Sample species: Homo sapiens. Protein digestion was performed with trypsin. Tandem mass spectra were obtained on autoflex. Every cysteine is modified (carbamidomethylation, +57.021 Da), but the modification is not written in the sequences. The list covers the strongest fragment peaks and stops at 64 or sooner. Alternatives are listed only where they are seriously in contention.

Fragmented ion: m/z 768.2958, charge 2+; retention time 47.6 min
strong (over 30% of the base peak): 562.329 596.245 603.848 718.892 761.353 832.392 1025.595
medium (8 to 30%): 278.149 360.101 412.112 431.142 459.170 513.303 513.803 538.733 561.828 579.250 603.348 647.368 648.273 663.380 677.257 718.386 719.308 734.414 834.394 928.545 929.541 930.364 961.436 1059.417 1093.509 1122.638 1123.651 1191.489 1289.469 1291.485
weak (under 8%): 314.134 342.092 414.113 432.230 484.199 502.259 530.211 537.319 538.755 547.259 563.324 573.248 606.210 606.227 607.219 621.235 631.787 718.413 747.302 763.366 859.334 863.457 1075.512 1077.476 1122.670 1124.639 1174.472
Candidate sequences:
1. IVS(+79.97)AQS(+79.97)LAEDDVE 99%
Modifications: phosphorylation on S3 and phosphorylation on S6 | Mass error: -4.6 ppm | Intensity explained: 31% | Cleavages seen: 5 of 12 | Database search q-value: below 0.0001 | From protein: Mitochondrial import receptor subunit TOM20 homolog (TOMM20, Q15388) | Residues: 133-145 | Taxon: Homo sapiens | Precursor neutral mass: 1534.577 Da | Order taken from the database: I1-Q5, S6-L7, V12-E13
Labelled peaks:
  832.392 b8-H3PO4
  761.353 b7-H3PO4
  579.250 b5
  1289.469 b11
  1191.489 b11-H3PO4
  961.436 b9-H3PO4
  648.273 b6-H3PO4
  431.142 AEDD internal
  677.257 y6
  930.364 b8
  719.308 prec-H3PO4++
  459.170 y4-H2O
  1059.417 b9
  360.101 EDD internal
  859.334 b7
  606.227 y5
  342.092 EDD-H2O internal